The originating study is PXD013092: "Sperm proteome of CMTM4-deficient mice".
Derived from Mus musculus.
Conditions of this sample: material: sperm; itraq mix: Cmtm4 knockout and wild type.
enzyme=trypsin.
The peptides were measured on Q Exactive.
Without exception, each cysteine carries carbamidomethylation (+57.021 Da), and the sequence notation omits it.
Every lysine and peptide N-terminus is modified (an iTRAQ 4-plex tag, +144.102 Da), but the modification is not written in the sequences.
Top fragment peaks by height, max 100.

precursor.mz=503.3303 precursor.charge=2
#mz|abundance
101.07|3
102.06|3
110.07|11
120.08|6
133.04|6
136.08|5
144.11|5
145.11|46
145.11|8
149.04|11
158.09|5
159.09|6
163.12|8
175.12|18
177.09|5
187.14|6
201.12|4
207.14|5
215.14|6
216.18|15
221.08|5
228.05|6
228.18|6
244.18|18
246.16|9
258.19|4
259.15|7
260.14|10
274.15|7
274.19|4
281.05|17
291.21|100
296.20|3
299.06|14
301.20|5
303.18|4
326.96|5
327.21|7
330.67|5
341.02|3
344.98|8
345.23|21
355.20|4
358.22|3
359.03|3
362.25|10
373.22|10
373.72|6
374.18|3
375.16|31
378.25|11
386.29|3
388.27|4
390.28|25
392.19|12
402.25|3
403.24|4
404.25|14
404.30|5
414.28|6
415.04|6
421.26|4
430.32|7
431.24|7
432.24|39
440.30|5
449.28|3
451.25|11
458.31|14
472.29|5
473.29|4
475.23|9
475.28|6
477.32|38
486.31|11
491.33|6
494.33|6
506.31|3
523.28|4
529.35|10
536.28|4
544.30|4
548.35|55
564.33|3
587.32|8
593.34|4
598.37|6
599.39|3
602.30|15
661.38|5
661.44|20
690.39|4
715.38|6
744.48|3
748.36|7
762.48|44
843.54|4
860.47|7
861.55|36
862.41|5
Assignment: VTIASVK, probability 0.99
Formula: C40[13C]6H84N10[15N]2O12
Theoretical neutral mass: 1004.6474 Da
Matched intensity: 42%
Cleavages seen: 6 of 6
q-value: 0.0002
Source protein: Dynein axonemal heavy chain 17 (Dnah17, Q69Z23)
Protein positions: 2692-2698
Species: Mus musculus
Residues whose order the peaks leave open: none
Labelled peaks: 291.21 y1; 548.35 y4; 145.11 intact tag; 762.48 y6; 477.32 y3; 390.28 y2; 345.23 b2; 661.44 y5; 244.18 b1; 216.18 a1; 458.31 b3; 529.35 b4; 327.21 b2-H2O; 430.32 a3; 598.37 b5-H2O; 494.33 precursor-H2O^2; 440.30 b3-H2O; 274.19 y1-NH3; 744.48 y6-H2O